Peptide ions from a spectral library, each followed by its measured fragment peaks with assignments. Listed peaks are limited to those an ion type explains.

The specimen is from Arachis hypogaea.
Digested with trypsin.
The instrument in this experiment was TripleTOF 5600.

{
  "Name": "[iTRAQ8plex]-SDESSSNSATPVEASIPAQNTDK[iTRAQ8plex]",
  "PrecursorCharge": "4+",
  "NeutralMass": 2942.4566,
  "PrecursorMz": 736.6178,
  "mz_values": [297.157, 305.214, 392.241, 397.208, 451.316, 507.263, 566.350, 636.319, 667.403, 723.348, 781.423, 792.371, 810.376, 879.411, 1011.453, 1059.566, 1077.580, 1080.463, 1098.482, 1270.547],
  "intensity_values": [22, 33, 25, 31, 100, 49, 33, 27, 22, 29, 22, 20, 32, 20, 17, 20, 23, 49, 23, 28],
  "ion": ["int(PAQ)", "intact tag", "b1", "int(PVEA)", "y1", "b2", "y2", "b3", "y3", "b4", "y4", "b5-H2O", "b5", "b6-H2O", "b7", "y7-H2O", "y7", "b8-H2O", "b8", "b10"]
}
Match confidence: 99%

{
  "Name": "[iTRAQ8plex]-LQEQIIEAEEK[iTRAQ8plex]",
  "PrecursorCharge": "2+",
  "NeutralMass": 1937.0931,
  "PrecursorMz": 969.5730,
  "mz_values": [390.309, 418.296, 451.320, 546.355, 580.370, 780.443, 803.445, 909.497, 916.545, 960.540, 1022.573, 1158.689, 1229.712, 1358.725],
  "intensity_values": [18, 89, 100, 20, 20, 45, 30, 18, 32, 19, 44, 25, 27, 21],
  "ion": ["a1", "b1", "y1", "b2", "y2", "y4", "b4", "y5", "b5", "parent-H2O++", "y6", "b7", "b8", "b9"]
}
Match confidence: 99%

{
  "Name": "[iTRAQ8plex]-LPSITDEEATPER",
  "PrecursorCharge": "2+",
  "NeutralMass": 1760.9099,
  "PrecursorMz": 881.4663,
  "mz_values": [390.299, 401.221, 418.292, 831.396, 946.406, 1047.450, 1060.599, 1160.523, 1189.603, 1247.557, 1326.593, 1327.621, 1344.630, 1458.731],
  "intensity_values": [17, 8, 100, 8, 3, 10, 3, 4, 5, 8, 6, 5, 60, 5],
  "ion": ["a1", "y3", "b1", "y7", "y8", "y9", "b7", "y10", "b8", "y11", "y12-H2O", "y12-NH3", "y12", "b11"]
}
Match confidence: 99%

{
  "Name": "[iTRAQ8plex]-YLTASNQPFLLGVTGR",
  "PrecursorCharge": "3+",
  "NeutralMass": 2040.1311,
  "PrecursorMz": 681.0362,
  "mz_values": [175.122, 440.288, 468.267, 489.279, 553.360, 581.361, 602.357, 664.386, 715.460, 862.518, 959.577],
  "intensity_values": [35, 19, 100, 38, 18, 27, 32, 29, 17, 23, 24],
  "ion": ["y1", "a1", "b1", "y5", "a2", "b2", "y6", "b3-H2O", "y7", "y8", "y9"]
}
Match confidence: 99%